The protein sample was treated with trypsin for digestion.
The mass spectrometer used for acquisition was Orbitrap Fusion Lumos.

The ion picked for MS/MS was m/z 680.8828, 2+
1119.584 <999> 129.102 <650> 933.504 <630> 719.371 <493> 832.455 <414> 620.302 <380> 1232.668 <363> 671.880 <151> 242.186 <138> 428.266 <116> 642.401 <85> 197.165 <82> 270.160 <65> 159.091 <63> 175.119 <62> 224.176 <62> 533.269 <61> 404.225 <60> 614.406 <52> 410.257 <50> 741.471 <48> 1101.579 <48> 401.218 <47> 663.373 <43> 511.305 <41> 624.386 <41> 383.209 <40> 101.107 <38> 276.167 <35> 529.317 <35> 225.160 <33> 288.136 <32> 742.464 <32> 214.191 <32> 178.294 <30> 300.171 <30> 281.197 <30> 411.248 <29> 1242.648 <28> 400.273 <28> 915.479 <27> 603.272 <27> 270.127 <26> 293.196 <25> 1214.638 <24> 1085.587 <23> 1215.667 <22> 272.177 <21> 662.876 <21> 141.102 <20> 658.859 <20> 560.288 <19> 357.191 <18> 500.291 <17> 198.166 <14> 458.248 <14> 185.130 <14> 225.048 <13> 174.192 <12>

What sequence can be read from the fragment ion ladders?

Neutral mass 1359.751 Da (precursor m/z 680.8828, 2+).

The y series is read from the C-terminus and starts from water plus a proton (19.018):
y1 175.119: +156.101 = R
y2 276.167: +101.048 = T
y3 404.225: +128.058 = Q
y4 533.269: +129.044 = E
y5 620.302: +87.033 = S
y6 719.371: +99.069 = V
y7 832.455: +113.084 = L/I
y8 933.504: +101.049 = T
y9 1119.584: +186.080 = W
y10 1232.668: +113.084 = L/I
Spacing between the final y ion and MH+: 128.09 = K

From a start of one proton (1.007), the b ions read from the N-terminal end:
b2 242.186: +241.179 = a gap consistent with K + L/I
b3 428.266: +186.080 = W
b4 529.317: +101.051 = T
b5 642.401: +113.084 = L/I
b6 741.471: +99.070 = V

Spectrum assigned to KLWTLVSEQTR (calc. 1359.751 Da). The steps do not tell L from I, so the letters chosen there are not shown by the ladders.

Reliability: confident
Ion assignments: {"y9": 1119.584, "y8": 933.504, "y6": 719.371, "y7": 832.455, "y5": 620.302, "y10": 1232.668, "precursor-H2O^2": 671.880, "b2": 242.186, "b3": 428.266, "b5": 642.401, "immonium W": 159.091, "y1": 175.119, "b2-H2O": 224.176, "y4": 533.269, "y3": 404.225, "a5": 614.406, "b3-H2O": 410.257, "b6": 741.471, "y9-H2O": 1101.579, "int(LWT)": 401.218, "b4-H2O": 511.305, "b5-H2O": 624.386, "int(LWT-H2O)": 383.209, "a1": 101.107, "y2": 276.167, "b4": 529.317, "b2-NH3": 225.160, "int(WT)": 288.136, "a2": 214.191, "int(LW)": 300.171, "a3": 400.273, "y5-NH3": 603.272, "int(WT-H2O)": 270.127, "int(LW-CO)": 272.177, "y9^2": 560.288, "int(WTLV)": 500.291, "y8-H2O^2": 458.248}